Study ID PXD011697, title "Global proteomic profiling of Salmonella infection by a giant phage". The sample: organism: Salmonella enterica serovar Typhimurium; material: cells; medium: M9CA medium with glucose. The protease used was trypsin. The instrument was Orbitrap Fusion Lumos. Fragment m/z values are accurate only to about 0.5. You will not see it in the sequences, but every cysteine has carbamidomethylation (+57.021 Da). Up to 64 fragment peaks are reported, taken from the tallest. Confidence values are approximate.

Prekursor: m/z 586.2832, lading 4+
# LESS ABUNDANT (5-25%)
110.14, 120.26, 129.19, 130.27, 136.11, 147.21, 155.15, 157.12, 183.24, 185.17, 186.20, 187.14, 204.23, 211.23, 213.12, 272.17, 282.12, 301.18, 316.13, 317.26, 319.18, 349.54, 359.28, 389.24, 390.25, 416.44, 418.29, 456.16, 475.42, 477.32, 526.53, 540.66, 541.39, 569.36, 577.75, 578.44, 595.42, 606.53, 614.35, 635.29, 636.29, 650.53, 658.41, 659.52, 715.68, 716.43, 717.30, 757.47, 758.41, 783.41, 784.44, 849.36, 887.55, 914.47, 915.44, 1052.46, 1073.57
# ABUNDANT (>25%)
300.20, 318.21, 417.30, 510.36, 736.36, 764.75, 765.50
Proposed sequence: [Delta:H(2)C(2)]-AGYVPDSVPLEHHMFGMMLGK
Estimated confidence: 85%
Mods: an acetaldehyde adduct on the N-terminus
Calculated mass: 2341.1058 Da
Error: -0.9 ppm
Share of listed intensity explained: 57%
Bond coverage: 12 of 20
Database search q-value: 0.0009
Measured neutral mass: 2341.104 Da
Stretches of unproven order: A1-G2, P5-S7, P9-L10, E11-H12, F15-M18
Peaks accounted for: 764.75 = y13++ | 318.21 = b3 | 510.36 = y13+++ | 765.50 = y7-H2O | 417.30 = b4 | 300.20 = b3-H2O | 389.24 = a4 | 659.52 = y11++ | 204.23 = y2 | 136.11 = imm. Y | 317.26 = y3 | 155.15 = b2 | 716.43 = b7 | 418.29 = b4 isotope | 147.21 = y1 | 129.19 = y1-H2O | 187.14 = y2-NH3 | 110.14 = imm. H | 526.53 = y9++ | 650.53 = y11-H2O++ | 783.41 = y7 | 120.26 = imm. F | 717.30 = b7 isotope | 914.47 = y8